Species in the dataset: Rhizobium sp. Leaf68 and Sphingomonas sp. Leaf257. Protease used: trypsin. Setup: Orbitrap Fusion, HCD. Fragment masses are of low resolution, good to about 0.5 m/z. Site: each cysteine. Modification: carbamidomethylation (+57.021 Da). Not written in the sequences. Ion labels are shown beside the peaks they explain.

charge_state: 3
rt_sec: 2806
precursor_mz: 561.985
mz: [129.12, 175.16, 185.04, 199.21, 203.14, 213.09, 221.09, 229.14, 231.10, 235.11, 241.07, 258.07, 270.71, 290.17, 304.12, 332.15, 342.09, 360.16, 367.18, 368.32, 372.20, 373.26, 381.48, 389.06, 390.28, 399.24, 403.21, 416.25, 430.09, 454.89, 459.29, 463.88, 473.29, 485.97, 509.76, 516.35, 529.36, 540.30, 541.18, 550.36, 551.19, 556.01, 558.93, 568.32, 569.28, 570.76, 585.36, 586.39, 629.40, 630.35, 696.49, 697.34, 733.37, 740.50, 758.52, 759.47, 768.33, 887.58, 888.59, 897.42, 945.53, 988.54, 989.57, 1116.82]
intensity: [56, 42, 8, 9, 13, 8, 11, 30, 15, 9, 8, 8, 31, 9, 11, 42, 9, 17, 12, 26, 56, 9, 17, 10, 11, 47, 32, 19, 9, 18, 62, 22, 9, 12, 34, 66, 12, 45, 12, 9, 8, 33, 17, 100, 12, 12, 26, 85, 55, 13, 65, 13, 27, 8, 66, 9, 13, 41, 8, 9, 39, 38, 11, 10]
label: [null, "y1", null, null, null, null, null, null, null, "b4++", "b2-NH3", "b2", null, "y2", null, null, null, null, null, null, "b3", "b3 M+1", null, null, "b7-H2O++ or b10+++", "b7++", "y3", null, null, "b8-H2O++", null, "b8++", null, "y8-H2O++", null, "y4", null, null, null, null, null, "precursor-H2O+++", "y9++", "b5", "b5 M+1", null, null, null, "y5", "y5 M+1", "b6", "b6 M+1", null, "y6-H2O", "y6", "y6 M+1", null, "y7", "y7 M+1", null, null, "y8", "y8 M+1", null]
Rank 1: TRNPVKTEELLLDR
Estimated confidence: high
Other candidates: none close
Mods: none | Formula: C72H126N22O24 | Monoisotopic mass: 1682.9315 Da | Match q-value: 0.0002 | From protein: Catalase-peroxidase (katG, A0ABU5LLH5) | Observed mass: 1682.933 Da